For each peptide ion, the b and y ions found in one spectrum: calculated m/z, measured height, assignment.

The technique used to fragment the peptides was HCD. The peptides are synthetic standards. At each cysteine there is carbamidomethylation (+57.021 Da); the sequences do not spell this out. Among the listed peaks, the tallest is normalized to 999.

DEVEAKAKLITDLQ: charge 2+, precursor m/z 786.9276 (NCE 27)
147.076	779	y1
245.077	999	b2
260.160	589	y2
344.145	480	b3
375.187	110	y3
473.188	370	b4
476.235	400	y4
492.772	20	b9^2
544.225	230	b5
549.314	20	b10^2
550.837	70	y10^2
589.319	110	y5
599.838	90	b11^2
615.359	150	y11^2
657.351	869	b12^2
664.893	350	y12^2
672.320	60	b6
702.403	90	y6
713.893	749	b13^2
729.414	160	y13^2
743.357	220	b7
830.498	150	y7
871.452	160	b8
901.535	300	y8
984.536	210	b9
1029.630	200	y9
1097.620	420	b10
1100.667	210	y10
1198.668	120	b11
1229.710	110	y11
1313.695	180	b12
1328.778	20	y12
1426.779	90	b13

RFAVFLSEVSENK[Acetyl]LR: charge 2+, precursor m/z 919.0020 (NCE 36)
175.119	999	y1
474.282	140	b4
572.352	410	y4
734.435	170	b6
775.404	190	b13^2
788.426	130	y6
887.495	150	y7
950.509	420	b8
1016.537	140	y8
1103.569	430	y9
1216.653	420	y10
1363.722	350	y11
1379.695	460	b12
1533.827	130	y13
1680.896	330	y14

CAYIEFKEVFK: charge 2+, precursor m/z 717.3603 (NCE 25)
147.113	190	y1
232.075	709	b2
294.181	300	y2
393.250	120	y3
395.138	999	b3
508.222	170	b4
520.295	30	y8^2
521.239	20	b8^2
522.292	150	y4
570.773	30	b9^2
601.826	460	y9^2
637.265	130	b5
637.345	150	y10^2
644.308	20	b10^2
650.387	130	y5
784.333	80	b6
797.456	330	y6
912.428	20	b7
926.498	709	y7
1039.582	539	y8
1041.471	100	b8
1140.539	200	b9
1202.646	490	y9
1273.683	30	y10
1287.608	120	b10

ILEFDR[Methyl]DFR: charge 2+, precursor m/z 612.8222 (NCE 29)
175.119	40	y1
227.175	50	b2
304.169	160	y4^2
322.187	999	y2
356.218	20	b3
435.217	60	y6^2
499.738	10	y7^2
556.280	30	y8^2
607.331	30	y4
618.313	20	b5
903.457	969	b7
1050.526	30	b8

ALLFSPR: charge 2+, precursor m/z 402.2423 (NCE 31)
175.119	90	y1
185.128	390	b2
272.172	100	y2
298.213	30	b3
359.204	340	y3
506.272	909	y4
619.356	999	y5
732.440	30	y6

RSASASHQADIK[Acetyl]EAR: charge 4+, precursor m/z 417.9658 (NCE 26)
175.119	60	y1
246.156	150	y2
273.156	90	y4^2
329.698	60	y5^2
349.172	20	b7^2
375.199	480	y3
413.202	190	b8^2
448.720	120	b9^2
473.247	20	b5
506.234	999	b10^2
545.304	240	y4
555.289	40	y9^2
560.279	30	b6
562.776	240	b11^2
647.829	10	b12^2
697.338	70	b7

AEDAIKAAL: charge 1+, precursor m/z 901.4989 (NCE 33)
201.087	150	b2
203.139	20	y2
316.114	649	b3
387.151	999	b4
402.271	360	y4
500.235	200	b5
515.355	40	y5
586.392	10	y6
628.330	40	b6
699.367	360	b7
770.404	150	b8

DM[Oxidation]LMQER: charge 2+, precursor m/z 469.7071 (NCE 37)
175.119	400	y1
263.070	490	b2
304.162	100	y2
376.154	80	b3
432.220	370	y3
563.261	929	y4
676.345	999	y5

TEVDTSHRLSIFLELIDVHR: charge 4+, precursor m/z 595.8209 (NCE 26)
175.119	60	y1
206.127	40	y3^2
231.098	430	b2
263.640	50	y4^2
312.178	80	y2
320.182	110	y5^2
330.166	40	b3
376.724	100	y6^2
411.246	140	y3
441.246	40	y7^2
445.193	10	b4
462.905	10	b12^3
497.788	30	y8^2
526.273	579	y4
543.614	50	b14^3
563.778	40	b10^2
571.322	30	y9^2
581.309	10	b15^3
612.348	10	y15^3
620.320	60	b11^2
639.357	360	y5
646.030	90	y16^3
684.373	280	y17^3
693.854	230	b12^2
717.395	999	y18^3
750.396	200	b13^2
752.441	190	y6
760.410	110	y19^3
814.918	779	b14^2
871.460	300	b15^2
881.484	120	y7
985.515	40	b17^2
994.568	20	y8

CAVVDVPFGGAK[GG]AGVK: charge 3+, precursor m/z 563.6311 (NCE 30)
147.113	90	y1
232.075	360	b2
246.181	10	y2
303.203	60	y3
331.143	420	b3
344.211	30	y6^2
372.722	60	y7^2
374.240	90	y4
401.233	90	y8^2
430.212	110	b4
474.767	30	y9^2
523.293	999	y10^2
545.239	490	b5
572.827	100	y11^2
616.378	50	y5
630.341	20	y12^2
644.307	420	b6
679.875	30	y13^2
687.415	70	y6
741.360	40	b7
744.436	190	y7
801.458	789	y8
948.526	420	y9
1045.579	490	y10
1259.674	20	y12

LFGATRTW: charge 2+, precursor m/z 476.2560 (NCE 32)
205.097	50	y1
261.160	60	b2
306.145	20	y2
318.181	30	b3
419.714	10	y7^2
462.246	20	y3
563.294	80	y4
634.331	90	y5
691.352	999	y6
838.421	250	y7

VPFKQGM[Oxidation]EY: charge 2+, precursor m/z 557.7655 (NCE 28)
182.081	40	y1
197.128	60	b2
311.124	10	y2
344.197	10	b3
467.229	40	b8^2
508.231	999	y8^2
643.239	20	y5
771.334	80	y6
804.407	30	b7
918.403	180	y7
933.450	30	b8
1015.455	140	y8